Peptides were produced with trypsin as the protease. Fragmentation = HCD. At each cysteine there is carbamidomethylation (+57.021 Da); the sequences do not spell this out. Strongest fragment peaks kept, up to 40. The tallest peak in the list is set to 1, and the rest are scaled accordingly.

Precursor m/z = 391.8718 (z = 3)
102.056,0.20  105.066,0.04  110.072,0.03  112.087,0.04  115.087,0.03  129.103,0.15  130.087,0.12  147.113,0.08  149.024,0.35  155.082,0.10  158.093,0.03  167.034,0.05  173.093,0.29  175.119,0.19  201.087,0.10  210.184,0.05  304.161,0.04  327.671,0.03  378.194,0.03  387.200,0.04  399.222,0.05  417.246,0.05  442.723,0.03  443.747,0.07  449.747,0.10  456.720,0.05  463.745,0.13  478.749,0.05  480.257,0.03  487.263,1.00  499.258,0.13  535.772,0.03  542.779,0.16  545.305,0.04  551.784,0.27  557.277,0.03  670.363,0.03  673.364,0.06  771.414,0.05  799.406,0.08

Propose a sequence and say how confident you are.
AESGRQQLER
Probability: 99%

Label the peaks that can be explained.
487.263,y8++
173.093,a2+
551.784,y9++
102.056,immonium E
175.119,y1+
542.779,y9-H2O++
201.087,b2+
443.747,y7++
673.364,y5+
417.246,y3+
478.749,y8-NH3++
545.305,y4+
304.161,y2+
112.087,immonium R-NH3
158.093,y1-NH3+

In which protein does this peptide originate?
Myosin-14 (MYH14, Q7Z406), residues 1800 to 1809.

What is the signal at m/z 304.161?
m/z 304.161 is labelled y2+, which refers to the last 2 residues (ER), charge 1+.

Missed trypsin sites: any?
Yes, 1: after R5.

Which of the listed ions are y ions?
y1, y2, y3, y4, y5, y7, y8 and y9.